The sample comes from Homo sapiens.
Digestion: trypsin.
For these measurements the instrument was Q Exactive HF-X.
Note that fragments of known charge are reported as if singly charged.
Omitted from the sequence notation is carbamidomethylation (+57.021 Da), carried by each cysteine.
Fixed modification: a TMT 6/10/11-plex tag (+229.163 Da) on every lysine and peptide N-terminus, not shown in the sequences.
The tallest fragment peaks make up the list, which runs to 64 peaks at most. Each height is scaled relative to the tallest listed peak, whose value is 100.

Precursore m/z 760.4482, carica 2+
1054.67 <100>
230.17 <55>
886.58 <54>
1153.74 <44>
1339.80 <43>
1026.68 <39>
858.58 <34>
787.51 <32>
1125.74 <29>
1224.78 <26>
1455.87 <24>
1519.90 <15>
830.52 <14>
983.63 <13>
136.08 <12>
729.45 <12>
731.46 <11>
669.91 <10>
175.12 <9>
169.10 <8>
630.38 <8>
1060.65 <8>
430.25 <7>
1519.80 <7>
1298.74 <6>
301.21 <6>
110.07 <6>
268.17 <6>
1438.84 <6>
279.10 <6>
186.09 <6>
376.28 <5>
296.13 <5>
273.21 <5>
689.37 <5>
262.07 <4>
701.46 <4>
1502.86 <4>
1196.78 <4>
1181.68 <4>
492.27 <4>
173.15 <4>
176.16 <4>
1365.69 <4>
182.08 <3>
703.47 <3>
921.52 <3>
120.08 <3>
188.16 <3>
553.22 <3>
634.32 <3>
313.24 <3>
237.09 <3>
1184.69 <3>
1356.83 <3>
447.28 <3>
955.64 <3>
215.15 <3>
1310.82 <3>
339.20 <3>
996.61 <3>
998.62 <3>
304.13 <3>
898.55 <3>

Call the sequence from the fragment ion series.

For the precursor at m/z 760.4482 in charge state 2+, the neutral mass is 1518.882 Da.

Take water plus a proton (19.018) as the start and read the y series from the C-terminus:
y1 182.08: +163.06 = Y
y2 296.13: +114.05 = N
y ion 634.32: +338.19 = an unread stretch
How far from the last y ion to MH+? 885.57 = an unread stretch

The b ladder begins at 1.007 (a proton) and is read from the N-terminus:
b1 301.21: +300.20 = A with the terminal +229.16
b2 430.25: +129.04 = E
b3 787.51: +357.26 = K(+229.16)
b4 886.58: +99.07 = V
b5 983.63: +97.05 = P
b6 1054.67: +71.04 = A
b7 1153.74: +99.07 = V
b8 1224.78: +71.04 = A
From the final b ion to the full peptide (MH+, water subtracted): 277.10 = possibly N + Y (order not shown)

Sequence matched: AEKVPAVANY (theoretical mass 1518.881 Da).

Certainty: confident
Annotation: 136.08 imm. Y | 169.10 int PA | 182.08 y1 | 186.09 int AN | 230.17 cleaved tag | 268.17 int VPA | 273.21 a1 | 279.10 y2-NH3 | 296.13 y2 | 301.21 b1 | 339.20 int PAVA | 430.25 b2 | 634.32 y6 | 669.91 b9++ | 787.51 b3 | 858.58 a4 | 886.58 b4 | 955.64 a5 | 983.63 b5 | 1026.68 a6 | 1054.67 b6 | 1125.74 a7 | 1153.74 b7 | 1196.78 a8 | 1224.78 b8 | 1519.90 precursor